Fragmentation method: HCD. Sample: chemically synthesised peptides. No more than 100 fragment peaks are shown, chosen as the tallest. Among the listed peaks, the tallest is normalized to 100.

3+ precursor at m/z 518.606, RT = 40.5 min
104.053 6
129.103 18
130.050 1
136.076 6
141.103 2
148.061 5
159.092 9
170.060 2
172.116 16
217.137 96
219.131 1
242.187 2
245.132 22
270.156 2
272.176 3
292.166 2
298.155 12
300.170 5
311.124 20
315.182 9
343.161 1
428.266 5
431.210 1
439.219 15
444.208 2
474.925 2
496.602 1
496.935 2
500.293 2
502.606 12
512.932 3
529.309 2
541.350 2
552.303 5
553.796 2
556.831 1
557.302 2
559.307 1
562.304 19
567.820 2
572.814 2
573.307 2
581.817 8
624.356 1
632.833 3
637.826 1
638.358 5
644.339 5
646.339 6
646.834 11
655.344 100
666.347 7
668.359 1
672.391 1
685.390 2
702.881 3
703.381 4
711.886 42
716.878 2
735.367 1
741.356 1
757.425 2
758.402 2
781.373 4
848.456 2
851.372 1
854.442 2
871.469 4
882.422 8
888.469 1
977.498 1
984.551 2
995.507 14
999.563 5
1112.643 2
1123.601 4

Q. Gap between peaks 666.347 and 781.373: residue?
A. Taking the difference yields 115.026, in agreement with aspartate (D), residue mass 115.027.

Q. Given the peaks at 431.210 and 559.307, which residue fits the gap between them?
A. Difference 128.097, in line with lysine (K) (residue mass 128.095).

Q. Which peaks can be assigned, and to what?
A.
y1 +E: 148.061
y2 +Y: 311.124
y3 +K: 439.219
y4 +I: 552.303
y5 +N: 666.347
y6 +D: 781.373
y7 +T: 882.422
y8 +L: 995.507
y9 +K: 1123.601
y9^2: 562.304
y10^2 +W: 655.344
y11^2 +L: 711.886
y11^3: 474.925
b2 +ML: 245.132
b3 +W: 431.210
b4 +K: 559.307
b5 +L: 672.391
b7 +TD: 888.469
y1-H2O: 130.050
y8-H2O: 977.498
y9-NH3^2: 553.796
y10-H2O^2: 646.339
y10-NH3^2: 646.834
y11-H2O^2: 702.881
a2: 217.137
precursor-NH3^3: 512.932
int. KL: 242.187
int. LW-CO: 272.176
int. KY: 292.166
int. LW: 300.170
int. WK: 315.182
int. DNI: 343.161
int. LWK: 428.266
int. LTDN: 444.208
int. LWKL: 541.350
imm. M: 104.053
imm. Y: 136.076
imm. W: 159.092
y11-H2O^2 13C: 703.381

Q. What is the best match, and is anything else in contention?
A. MLWKLTDNIKYE
ID confidence: 99%